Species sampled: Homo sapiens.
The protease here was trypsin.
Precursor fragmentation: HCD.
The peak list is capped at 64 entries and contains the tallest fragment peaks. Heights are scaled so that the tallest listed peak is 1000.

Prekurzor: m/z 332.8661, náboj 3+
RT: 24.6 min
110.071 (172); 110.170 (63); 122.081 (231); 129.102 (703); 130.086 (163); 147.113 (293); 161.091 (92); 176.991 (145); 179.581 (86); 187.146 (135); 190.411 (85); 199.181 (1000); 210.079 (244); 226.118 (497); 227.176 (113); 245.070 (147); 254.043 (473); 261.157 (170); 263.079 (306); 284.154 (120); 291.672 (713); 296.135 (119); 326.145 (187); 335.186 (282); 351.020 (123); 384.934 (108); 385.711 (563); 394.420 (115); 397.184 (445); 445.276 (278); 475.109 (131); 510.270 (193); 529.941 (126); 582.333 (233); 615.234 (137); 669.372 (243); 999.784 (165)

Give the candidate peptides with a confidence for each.
LITSHAINK
Estimated confidence: high, 99%

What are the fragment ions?
ion	m/z
y1	147.113
y2	261.157
y4	445.276
y5	582.333
y5(2+)	291.672
y6	669.372
y6(2+)	335.186
y7(2+)	385.711
b2	227.176
y1-18	129.102
y1-17	130.086
a2	199.181
int SHA	296.135
int TSH	326.145
int TSHA	397.184
imm H	110.071

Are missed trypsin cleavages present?
The peptide contains none.

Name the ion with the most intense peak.
m/z 199.181: a2, the first 2 residues (LI), charge 1+, minus CO.

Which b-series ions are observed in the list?
b2.

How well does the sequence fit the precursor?
The m/z should be 332.8661 in theory, so the error is +0.1 ppm.